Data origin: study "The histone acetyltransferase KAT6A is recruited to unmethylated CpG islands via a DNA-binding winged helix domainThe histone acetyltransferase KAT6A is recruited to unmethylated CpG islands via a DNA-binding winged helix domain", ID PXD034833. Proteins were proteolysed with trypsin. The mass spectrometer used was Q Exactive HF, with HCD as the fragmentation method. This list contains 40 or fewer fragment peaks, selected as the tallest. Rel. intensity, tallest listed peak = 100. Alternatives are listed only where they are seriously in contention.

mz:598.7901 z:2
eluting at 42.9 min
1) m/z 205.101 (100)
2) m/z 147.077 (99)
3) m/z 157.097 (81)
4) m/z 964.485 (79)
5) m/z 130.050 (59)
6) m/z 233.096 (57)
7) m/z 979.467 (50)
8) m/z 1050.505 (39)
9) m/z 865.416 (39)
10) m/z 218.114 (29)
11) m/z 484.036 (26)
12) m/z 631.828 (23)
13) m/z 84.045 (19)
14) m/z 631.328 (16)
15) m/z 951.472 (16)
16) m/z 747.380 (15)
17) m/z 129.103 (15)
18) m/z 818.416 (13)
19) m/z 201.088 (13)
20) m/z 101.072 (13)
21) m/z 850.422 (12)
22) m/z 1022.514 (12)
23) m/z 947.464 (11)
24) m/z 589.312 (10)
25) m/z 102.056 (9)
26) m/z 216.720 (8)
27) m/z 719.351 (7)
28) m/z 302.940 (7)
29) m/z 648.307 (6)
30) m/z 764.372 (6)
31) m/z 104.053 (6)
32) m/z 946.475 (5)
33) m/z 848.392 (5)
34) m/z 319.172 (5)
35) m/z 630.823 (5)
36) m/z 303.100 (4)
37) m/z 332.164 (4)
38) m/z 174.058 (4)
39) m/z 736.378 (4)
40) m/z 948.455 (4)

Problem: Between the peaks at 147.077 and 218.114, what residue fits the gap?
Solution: The residue matching the gap of 71.037 is alanine (A), residue mass 71.037.

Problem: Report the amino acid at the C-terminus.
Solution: Glutamine [Q].

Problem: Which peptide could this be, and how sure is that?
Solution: TMVTRFNEAQ
Est. probability: 99%

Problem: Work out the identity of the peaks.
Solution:
| m/z | ion |
|---|---|
| 147.077 | y(1) |
| 218.114 | y(2) |
| 764.372 | y(6) |
| 865.416 | y(7) |
| 964.485 | y(8) |
| 233.096 | b(2) |
| 332.164 | b(3) |
| 589.312 | b(5) |
| 736.378 | b(6) |
| 850.422 | b(7) |
| 979.467 | b(8) |
| 1050.505 | b(9) |
| 130.050 | y(1)-NH3 |
| 201.088 | y(2)-NH3 |
| 848.392 | y(7)-NH3 |
| 946.475 | y(8)-H2O |
| 947.464 | y(8)-NH3 |
| 719.351 | b(6)-NH3 |
| 205.101 | a(2) |
| 951.472 | a(8) |
| 1022.514 | a(9) |
| 84.045 | immonium E-H2O |
| 101.072 | immonium Q |
| 102.056 | immonium E |
| 104.053 | immonium M |

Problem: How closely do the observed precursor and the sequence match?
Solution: By calculation the m/z is 598.7901, which means an error of +0.1 ppm.

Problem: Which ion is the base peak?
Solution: The m/z 205.101 peak is a(2), meaning the first 2 residues (TM), charge 1+, minus CO.